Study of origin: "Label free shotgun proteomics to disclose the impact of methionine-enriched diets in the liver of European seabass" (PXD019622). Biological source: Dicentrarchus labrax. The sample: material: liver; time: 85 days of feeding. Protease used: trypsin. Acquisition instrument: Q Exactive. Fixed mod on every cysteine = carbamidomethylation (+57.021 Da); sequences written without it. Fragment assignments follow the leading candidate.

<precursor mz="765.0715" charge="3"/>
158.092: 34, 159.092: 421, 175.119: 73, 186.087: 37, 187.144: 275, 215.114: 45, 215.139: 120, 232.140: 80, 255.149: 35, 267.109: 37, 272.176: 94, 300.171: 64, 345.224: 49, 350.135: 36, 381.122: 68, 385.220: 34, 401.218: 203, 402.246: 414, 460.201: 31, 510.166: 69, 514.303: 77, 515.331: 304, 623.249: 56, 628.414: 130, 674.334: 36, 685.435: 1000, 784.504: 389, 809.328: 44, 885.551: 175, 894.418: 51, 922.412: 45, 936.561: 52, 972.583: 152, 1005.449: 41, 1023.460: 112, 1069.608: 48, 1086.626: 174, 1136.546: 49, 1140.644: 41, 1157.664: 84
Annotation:
y1 +R: 175.12
y2 +G: 232.14
y3 +L: 345.22
y4 +G: 402.25
y5 +L: 515.33
y6 +I: 628.41
y7 +G: 685.44
y8 +V: 784.50
y9 +T: 885.55
y10 +S: 972.58
y11 +N: 1086.63
y12 +A: 1157.66
b2 +TL: 215.14
b3 +W: 401.22
b4 +L: 514.30
b5 +C: 674.33
b7 +GY: 894.42
b8 +E: 1023.46
b9 +L: 1136.55
y1-NH3: 158.09
y2-NH3: 215.11
y4-NH3: 385.22
y11-NH3: 1069.61
y12-NH3: 1140.64
b8-H2O: 1005.45
a2: 187.14
int AN: 186.09
int LW-CO: 272.18
int LW: 300.17
int GYE: 350.14
int CGY: 381.12
int WLC: 460.20
int CGYE: 510.17
immonium W: 159.09
Best candidate: TLWLCGYELANSTVGILGLGR
Confidence: 0.99
Also possible: nothing close
Chemical formula: C103H165N27O30S | Error: -0.4 ppm | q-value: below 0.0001 | Source protein: Glyoxylate reductase/hydroxypyruvate reductase (grhprb, A0A8C4IWT2) | Protein's organism: Dicentrarchus labrax | Neutral mass: 2292.193 Da